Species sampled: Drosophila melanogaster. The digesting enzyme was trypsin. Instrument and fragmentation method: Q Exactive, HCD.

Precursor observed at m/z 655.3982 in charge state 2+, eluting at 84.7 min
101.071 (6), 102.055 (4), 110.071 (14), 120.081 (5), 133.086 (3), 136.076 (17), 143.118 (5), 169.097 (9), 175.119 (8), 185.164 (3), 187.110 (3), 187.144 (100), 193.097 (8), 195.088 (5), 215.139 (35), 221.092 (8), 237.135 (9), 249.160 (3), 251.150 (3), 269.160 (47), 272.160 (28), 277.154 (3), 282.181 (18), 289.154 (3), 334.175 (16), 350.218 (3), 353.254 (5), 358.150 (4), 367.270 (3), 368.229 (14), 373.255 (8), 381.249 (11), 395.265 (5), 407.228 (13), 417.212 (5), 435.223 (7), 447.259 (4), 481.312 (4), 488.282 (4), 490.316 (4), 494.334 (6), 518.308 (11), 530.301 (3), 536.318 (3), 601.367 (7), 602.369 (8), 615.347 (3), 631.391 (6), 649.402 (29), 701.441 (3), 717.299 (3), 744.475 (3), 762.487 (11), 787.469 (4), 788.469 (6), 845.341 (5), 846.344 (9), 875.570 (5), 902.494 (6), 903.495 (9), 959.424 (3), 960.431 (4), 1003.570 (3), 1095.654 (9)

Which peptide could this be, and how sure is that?
TLGYILPAIVHI
Assignment confidence: very high, 99%

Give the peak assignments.
110.07 immonium H
136.08 immonium Y
169.10 internal PA
187.14 a2
193.10 internal GY-CO
215.14 b2
221.09 internal GY
237.14 internal VH
249.16 internal YI-CO
251.15 y2-H2O
269.16 y2
272.16 b3
277.15 internal YI
282.18 internal LPA
334.18 internal LGY
350.22 y3-H2O
368.23 y3
381.25 internal PAIV
395.27 internal ILPA
407.23 a4
417.21 b4-H2O
435.22 b4
447.26 internal LGYI
481.31 y4
518.31 internal PAIVH
530.30 b5-H2O
649.40 y6
762.49 y7
875.57 y8
1095.65 y10

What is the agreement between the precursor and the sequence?
Theoretical m/z = 655.3976, thus error = +1.0 ppm.